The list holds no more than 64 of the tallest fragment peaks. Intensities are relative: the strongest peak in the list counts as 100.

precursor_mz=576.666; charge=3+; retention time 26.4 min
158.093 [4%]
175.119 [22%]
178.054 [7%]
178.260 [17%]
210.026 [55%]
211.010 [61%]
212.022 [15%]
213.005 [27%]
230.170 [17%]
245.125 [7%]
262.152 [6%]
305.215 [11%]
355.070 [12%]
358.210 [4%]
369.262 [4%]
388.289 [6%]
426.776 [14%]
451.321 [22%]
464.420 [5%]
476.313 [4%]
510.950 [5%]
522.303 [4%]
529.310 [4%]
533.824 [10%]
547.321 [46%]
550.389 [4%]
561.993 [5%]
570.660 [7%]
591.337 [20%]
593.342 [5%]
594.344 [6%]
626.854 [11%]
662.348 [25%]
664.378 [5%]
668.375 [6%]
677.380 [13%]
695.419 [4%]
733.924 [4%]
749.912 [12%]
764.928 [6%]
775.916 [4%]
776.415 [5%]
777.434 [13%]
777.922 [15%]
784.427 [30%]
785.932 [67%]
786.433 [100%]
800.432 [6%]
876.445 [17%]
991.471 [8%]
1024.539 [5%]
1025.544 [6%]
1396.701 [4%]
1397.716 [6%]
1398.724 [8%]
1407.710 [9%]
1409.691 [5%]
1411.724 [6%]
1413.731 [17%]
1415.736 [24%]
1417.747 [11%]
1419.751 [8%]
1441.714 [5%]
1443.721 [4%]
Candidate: [TMTpro]-K[TMTpro]DVDDATLSR (confidence 0.99)
Chemical formula: C61[13C]14H128N16[15N]4O25
Organism: Mus musculus
Residues the ladder does not order: none
Labelled peaks:
y5 547.32
y6 662.35
y1 175.12
b5^2+ 591.34
y8 876.45
b2^2+ 426.78
b7^2+ 677.38
b9^2+ 777.43
b6^2+ 626.85
cleaved tag 305.22
b4^2+ 533.82
y9 991.47
prec-H2O^3+ 570.66
y2-NH3 245.13
b7-H2O^2+ 668.38
y2 262.15
y5-H2O 529.31
b8^2+ 733.92
y1-NH3 158.09
y3-NH3 358.21
b1^2+ 369.26
b3^2+ 476.31

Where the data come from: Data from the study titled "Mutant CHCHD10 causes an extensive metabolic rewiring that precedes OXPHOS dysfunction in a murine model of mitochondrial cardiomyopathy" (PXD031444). Sample organism: Mus musculus. Conditions of this sample: material: heart. Cleaved with trypsin. Mass spectrometer: Orbitrap Fusion Lumos. Fragmentation method: HCD.